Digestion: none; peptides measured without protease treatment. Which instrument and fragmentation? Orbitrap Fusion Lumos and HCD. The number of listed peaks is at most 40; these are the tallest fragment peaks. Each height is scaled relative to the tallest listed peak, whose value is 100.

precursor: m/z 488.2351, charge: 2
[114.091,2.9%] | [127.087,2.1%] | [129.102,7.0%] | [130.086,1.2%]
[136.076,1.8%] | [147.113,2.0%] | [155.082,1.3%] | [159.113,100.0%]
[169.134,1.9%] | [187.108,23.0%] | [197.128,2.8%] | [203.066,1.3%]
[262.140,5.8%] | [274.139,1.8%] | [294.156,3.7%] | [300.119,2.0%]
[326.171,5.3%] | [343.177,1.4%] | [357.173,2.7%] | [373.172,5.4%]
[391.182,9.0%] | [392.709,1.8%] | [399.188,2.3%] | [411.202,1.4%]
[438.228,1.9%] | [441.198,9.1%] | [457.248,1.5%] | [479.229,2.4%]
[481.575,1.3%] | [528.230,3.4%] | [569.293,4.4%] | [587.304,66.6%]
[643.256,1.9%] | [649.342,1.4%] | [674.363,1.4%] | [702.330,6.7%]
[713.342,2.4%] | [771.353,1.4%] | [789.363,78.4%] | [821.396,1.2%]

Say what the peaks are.
y1 +K (147.11) | y2 +D (262.14) | y3 +E (391.18) | y5 +PV (587.30) | y5 2+ (294.16) | y6 +D (702.33) | y7 +S (789.36) | b2 +SV (187.11) | b3 +S (274.14) | y1-H2O (129.10) | y1-NH3 (130.09) | y3-H2O (373.17) | y5-H2O (569.29) | y7-H2O (771.35) | a2 (159.11) | parent-H2O 2+ (479.23) | internal PV-CO (169.13) | internal PV (197.13) | internal SD (203.07) | internal SDP (300.12) | internal PVE (326.17) | internal VSDP (399.19) | internal DPVE (441.20)

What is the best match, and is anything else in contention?
SVSDPVEDK (very strong, 99%)

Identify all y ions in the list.
y1, y2, y3, y5, y6 and y7.